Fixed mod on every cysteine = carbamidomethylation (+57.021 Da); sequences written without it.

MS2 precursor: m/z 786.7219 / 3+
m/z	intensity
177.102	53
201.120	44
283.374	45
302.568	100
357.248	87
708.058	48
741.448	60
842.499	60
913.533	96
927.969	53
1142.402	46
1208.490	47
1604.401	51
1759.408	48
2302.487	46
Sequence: GFDSSKGEYVDM[Oxidation]IATGIVDPLK
Certainty: 0.60
Measured neutral mass: 2357.144 Da
Peak labels: 357.248 y3+ +PLK, 741.448 y7+, 842.499 y8+ +T, 913.533 y9+ +A, 177.102 a2+

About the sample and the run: The sample under study is from Aspergillus brasiliensis CBS 101740. Sample details: strain: CBS 101740; material: conidia; treatment: pulsed light; dose: 1.24 J/cm2. Protein digestion was performed with trypsin. Acquisition was done on Q Exactive HF.